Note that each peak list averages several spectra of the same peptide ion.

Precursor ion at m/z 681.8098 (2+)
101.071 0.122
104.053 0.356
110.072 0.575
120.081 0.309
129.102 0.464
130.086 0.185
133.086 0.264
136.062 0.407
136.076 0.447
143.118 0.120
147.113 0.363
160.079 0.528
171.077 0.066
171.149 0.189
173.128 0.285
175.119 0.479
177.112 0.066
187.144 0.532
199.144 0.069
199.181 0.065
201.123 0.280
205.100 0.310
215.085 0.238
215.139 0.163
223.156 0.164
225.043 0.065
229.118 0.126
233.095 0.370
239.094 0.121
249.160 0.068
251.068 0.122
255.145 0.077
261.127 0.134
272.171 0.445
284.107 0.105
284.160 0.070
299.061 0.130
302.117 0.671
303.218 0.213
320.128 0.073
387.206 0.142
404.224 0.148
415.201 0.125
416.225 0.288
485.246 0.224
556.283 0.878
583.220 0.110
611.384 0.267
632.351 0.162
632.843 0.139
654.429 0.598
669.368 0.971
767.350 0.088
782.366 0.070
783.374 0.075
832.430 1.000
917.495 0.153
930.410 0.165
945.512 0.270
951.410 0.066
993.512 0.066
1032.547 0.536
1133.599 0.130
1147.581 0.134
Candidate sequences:
1. MTSLYLAS(ph)GSPR	fairly confident, 85%
2. MTSLYLASGS(ph)PR	doubtful, 15%
Elemental formula: C55H92N15O21PS
Intensity explained: 53%
Taxon: Escherichia coli
Stretches of unproven order: M1-T2, L6-A7, G9-S10
Annotated peaks for the leading candidate: 104.053 Imm-M, 136.076 Imm-Y, 173.128 internal-SL-CO, 175.119 y1, 201.123 internal-SL, 205.100 a2, 215.085 b2-H2O, 233.095 b2, 255.145 y2-NH3, 272.171 y2, 302.117 b3-H2O, 320.128 b3, 415.201 b4-H2O, 416.225 y4, 485.246 y5-H3PO4, 556.283 y6-H3PO4, 583.220 y5, 669.368 y7-H3PO4, 767.350 y7, 832.430 y8-H3PO4, 930.410 y8, 945.512 y9-H3PO4, 1032.547 y10-H3PO4, 1133.599 y11-H3PO4

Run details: Source species: Escherichia coli. The fragments were produced by HCD.